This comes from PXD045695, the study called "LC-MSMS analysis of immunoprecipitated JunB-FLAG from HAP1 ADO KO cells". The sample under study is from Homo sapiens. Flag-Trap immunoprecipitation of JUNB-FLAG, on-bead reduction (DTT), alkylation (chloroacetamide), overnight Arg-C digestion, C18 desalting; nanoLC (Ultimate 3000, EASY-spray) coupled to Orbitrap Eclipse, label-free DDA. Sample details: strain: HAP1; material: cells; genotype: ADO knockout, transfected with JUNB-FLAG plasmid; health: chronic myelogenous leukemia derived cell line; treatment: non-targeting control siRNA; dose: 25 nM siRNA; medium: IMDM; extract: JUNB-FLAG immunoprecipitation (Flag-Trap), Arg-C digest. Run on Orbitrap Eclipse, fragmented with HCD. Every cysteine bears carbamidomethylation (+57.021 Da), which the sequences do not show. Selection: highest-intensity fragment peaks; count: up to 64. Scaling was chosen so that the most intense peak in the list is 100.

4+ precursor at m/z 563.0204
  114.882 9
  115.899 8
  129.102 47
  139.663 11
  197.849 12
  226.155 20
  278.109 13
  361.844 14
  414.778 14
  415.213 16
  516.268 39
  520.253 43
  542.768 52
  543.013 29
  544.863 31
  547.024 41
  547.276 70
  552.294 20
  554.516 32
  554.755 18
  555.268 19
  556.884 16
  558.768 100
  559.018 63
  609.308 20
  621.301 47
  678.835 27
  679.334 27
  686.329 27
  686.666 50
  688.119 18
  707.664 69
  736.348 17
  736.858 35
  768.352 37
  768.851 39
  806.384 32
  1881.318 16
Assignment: KDENKVDGM[Oxidation]NAPKGQTGNSSR 90%
PTMs: oxidation on M9; Molecular formula: C88H149N31O36S; Monoisotopic mass: 2248.0502 Da; Intensity explained: 50%; Backbone bonds with an ion: 7 of 20; Protein match: Eukaryotic translation initiation factor 4B (EIF4B, P23588); Taxon: Homo sapiens; Precursor neutral mass: 2248.052 Da
Marked peaks: b7++ 415.213, y10++ 516.268, y5+ 520.253, parent-CH4SO++++ 547.024, parent-CH4SO++++ 13C 547.276, parent-NH3++++ 558.768, parent-NH3++++ 13C 559.018, y6+ 621.301, y20+++ 707.664, y15++ 768.352, y15++ 13C 768.851, y8+ 806.384